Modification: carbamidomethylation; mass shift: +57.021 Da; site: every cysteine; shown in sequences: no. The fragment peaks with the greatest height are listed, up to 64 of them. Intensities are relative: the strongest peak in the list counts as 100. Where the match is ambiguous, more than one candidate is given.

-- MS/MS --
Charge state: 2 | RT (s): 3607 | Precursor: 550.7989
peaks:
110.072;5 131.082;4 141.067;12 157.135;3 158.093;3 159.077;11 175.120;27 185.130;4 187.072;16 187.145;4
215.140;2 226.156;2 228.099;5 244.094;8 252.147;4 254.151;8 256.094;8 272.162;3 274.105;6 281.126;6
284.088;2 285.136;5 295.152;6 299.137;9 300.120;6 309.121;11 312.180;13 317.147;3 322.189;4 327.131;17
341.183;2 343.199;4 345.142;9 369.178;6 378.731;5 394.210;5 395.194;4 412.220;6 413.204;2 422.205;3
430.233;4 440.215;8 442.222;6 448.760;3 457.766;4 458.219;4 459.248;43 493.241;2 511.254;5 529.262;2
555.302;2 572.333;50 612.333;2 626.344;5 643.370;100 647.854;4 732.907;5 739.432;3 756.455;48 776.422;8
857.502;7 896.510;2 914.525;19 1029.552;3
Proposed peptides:
  ADGTLAIFHR, probability 99%
Chemical formula: C49H77N15O14
Fragment assignments: {"110.072": "immonium H", "157.135": "internal LA-CO", "158.093": "y1-NH3", "159.077": "a2", "175.120": "y1", "185.130": "internal LA", "187.072": "b2", "187.145": "internal TL-CO", "215.140": "internal TL", "244.094": "b3", "254.151": "internal GTL-H2O", "256.094": "internal DGT-H2O", "272.162": "internal GTL", "274.105": "internal DGT", "285.136": "internal FH", "295.152": "y2-NH3", "312.180": "y2", "317.147": "a4", "322.189": "y5++", "327.131": "b4-H2O", "343.199": "internal GTLA", "345.142": "b4", "378.731": "y6++", "440.215": "b5-H2O", "442.222": "y3-NH3", "448.760": "y8-H2O++", "457.766": "y8++", "459.248": "y3", "511.254": "b6-H2O", "529.262": "b6", "555.302": "y4-NH3", "572.333": "y4", "626.344": "y5-NH3", "643.370": "y5", "739.432": "y6-NH3", "756.455": "y6", "857.502": "y7", "896.510": "y8-H2O", "914.525": "y8", "1029.552": "y9"}

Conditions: The sample material stems from Homo sapiens. Fragmentation = HCD.